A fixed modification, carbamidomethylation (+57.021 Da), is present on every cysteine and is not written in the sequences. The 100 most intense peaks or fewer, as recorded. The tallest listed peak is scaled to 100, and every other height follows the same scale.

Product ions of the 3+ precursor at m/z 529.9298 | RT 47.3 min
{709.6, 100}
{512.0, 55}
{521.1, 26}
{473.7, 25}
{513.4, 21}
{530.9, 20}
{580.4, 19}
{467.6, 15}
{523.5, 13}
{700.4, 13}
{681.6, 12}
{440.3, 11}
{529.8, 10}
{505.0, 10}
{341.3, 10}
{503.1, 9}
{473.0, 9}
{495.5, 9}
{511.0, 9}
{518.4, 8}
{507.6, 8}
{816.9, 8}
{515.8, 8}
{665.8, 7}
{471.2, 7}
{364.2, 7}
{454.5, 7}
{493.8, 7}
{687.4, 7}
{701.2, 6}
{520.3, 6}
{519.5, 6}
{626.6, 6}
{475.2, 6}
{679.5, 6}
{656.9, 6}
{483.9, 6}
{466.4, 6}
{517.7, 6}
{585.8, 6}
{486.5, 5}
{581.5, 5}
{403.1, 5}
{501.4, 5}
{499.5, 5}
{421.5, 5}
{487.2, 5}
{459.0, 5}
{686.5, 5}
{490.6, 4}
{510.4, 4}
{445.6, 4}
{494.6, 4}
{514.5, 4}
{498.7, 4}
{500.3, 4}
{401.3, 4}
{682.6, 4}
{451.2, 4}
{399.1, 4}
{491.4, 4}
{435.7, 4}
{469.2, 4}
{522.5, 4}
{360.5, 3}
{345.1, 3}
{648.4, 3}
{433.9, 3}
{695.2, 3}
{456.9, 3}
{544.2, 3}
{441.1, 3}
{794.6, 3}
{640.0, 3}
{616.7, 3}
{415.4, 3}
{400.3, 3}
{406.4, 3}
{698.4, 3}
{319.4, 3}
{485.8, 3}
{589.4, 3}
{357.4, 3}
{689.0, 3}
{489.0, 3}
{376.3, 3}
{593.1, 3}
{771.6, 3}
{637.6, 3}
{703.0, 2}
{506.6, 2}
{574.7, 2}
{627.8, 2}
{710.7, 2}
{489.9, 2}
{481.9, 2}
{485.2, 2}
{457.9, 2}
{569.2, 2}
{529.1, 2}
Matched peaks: 466.4 = y4+, 523.5 = y5+ +G, 580.4 = y6+ +G, 681.6 = y7+ +T, 341.3 = y7++, 709.6 = y13++, 473.7 = y13+++, 682.6 = y7+ isotope
What it could be:
1. GISCYRGLTGGFGSR [99%]
Molecular formula: C67H106N22O21S
Monoisotopic mass: 1586.7624 Da
Bond coverage: 5 of 14
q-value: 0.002
Residues whose order the peaks leave open: G1-I2, S3-L8, F12-R15

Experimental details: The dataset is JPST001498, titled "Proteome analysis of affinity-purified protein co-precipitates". Taxon: Mus musculus. Sample conditions: strain: 3T3-L1; material: pre-adipocyte cells; treatment: empty vector control; extract: tandem affinity purification (anti-FLAG then anti-JMJD1A). The digest was prepared with trypsin. Instrument of acquisition: LTQ Orbitrap Elite. Fragments were measured at unit resolution, so match them within 0.5 m/z.